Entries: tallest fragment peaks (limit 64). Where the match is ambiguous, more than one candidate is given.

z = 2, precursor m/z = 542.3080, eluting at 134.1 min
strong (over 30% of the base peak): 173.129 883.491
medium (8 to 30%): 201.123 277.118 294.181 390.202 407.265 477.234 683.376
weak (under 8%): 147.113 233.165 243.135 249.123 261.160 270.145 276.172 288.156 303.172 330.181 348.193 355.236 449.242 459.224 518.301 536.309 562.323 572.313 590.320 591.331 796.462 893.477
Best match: SLSLFELFK
Confidence: 99%
Modified residues: none; Calculated mass: 1082.6012 Da; Precursor error: +0.2 ppm; Matched intensity: 92%; Bond coverage: 7 of 8; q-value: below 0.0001
Explained peaks: 173.129 (a2); 883.491 (y7); 201.123 (b2); 683.376 (y5); 477.234 (SLFE internal); 294.181 (y2); 277.118 (FE internal); 390.202 (LFE internal); 407.265 (y3); 536.309 (y4); 270.145 (b3-H2O); 796.462 (y6); 348.193 (SLF internal); 147.113 (y1); 233.165 (LF-CO internal); 288.156 (b3); 249.123 (FE-CO internal); 261.160 (LF internal); 243.135 (EL internal); 330.181 (SLF-H2O internal); 276.172 (y2-H2O); 518.301 (y4-H2O)

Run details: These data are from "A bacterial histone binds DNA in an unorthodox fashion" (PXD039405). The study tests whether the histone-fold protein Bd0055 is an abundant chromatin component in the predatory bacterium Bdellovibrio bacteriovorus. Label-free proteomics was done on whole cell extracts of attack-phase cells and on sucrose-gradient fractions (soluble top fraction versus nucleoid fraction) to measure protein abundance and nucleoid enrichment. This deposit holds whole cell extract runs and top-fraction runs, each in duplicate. Sample details: organism: Bdellovibrio bacteriovorus; material: cells; extract: whole cell extract; method: Q Exactive, HCD, 120 min gradient. Peptides were produced with trypsin as the protease. MS/MS fragmentation: HCD.